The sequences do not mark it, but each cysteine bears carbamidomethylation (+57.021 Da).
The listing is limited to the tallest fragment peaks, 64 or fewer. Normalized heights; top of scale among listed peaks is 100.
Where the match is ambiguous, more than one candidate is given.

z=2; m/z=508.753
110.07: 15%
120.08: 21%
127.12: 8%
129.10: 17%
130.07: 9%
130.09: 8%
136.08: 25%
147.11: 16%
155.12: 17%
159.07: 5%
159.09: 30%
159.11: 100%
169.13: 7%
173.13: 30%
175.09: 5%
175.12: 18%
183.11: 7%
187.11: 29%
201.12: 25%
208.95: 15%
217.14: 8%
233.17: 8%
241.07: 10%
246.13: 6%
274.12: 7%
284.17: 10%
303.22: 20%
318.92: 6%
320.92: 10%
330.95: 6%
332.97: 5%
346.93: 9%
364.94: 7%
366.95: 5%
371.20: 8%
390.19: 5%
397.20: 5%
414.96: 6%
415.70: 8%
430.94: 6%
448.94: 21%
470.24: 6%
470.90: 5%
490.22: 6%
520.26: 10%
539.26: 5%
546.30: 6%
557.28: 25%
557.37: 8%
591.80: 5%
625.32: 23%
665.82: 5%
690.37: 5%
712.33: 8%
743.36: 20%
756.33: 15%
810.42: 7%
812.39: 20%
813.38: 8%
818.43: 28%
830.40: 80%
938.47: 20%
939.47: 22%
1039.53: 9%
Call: SVSWWSHK
Match probability: 0.99
Alternatives: nothing close
PTMs: none
Matched intensity: 44%
From protein: Eukaryotic translation initiation factor 3 subunit B (EIF3B, P55884)
Protein positions: 669-676
Taxon: Homo sapiens
Fragment matches:
  110.07 imm H
  129.10 y1-H2O
  130.09 y1-NH3
  147.11 y1
  159.09 imm W
  159.11 a2
  187.11 b2
  246.13 internal SW-CO
  274.12 internal SW
  284.17 y2
  371.20 y3
  415.70 y6²⁺
  557.28 y4
  743.36 y5
  812.39 y6-H2O
  813.38 y6-NH3
  830.40 y6

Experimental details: This sample is of Homo sapiens origin. Tandem mass spectra were obtained by HCD.